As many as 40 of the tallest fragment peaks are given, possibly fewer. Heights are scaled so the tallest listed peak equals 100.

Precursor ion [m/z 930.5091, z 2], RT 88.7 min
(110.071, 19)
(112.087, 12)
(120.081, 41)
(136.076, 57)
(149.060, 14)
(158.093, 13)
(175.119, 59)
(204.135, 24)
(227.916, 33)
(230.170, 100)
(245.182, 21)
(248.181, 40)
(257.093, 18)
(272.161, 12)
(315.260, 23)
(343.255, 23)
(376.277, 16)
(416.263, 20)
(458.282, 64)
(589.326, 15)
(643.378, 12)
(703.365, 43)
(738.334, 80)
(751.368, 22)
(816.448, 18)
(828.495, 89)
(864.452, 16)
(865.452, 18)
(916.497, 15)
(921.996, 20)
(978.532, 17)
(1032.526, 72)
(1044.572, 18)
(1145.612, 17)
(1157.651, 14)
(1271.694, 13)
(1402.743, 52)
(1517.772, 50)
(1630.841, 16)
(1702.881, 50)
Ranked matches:
  (+229.16)-IDMNLTDLLGELQR (prob. 0.99)
PTMs: a TMT 6/10/11-plex tag on the N-terminus
Error: +0.6 ppm
Bonds covered: 9 of 13
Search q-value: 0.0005
Measured neutral mass: 1859.004 Da
Assignments: 112.087 R-NH3 immonium, 158.093 y1-NH3+, 175.119 y1+, 230.170 whole tag, 315.260 a1+, 343.255 b1+, 416.263 y3+, 458.282 b2+, 589.326 b3+, 703.365 b4+, 816.448 b5+, 828.495 y7+, 921.996 precursor-NH3++, 1032.526 b7+, 1044.572 y9+, 1145.612 b8+, 1157.651 y10+, 1271.694 y11+, 1402.743 y12+, 1517.772 y13+

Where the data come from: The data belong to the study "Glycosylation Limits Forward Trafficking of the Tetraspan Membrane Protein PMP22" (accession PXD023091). Sampled organism(s): Homo sapiens. Sample details: strain: HEK293; material: cell lysate; treatment: anti-myc co-immunoprecipitation (PMP22 bait); extract: anti-myc immunoprecipitate; method: TMT 6-plex, MudPIT LC-MS/MS. The proteins had been digested by trypsin. Fragmentation technique: HCD.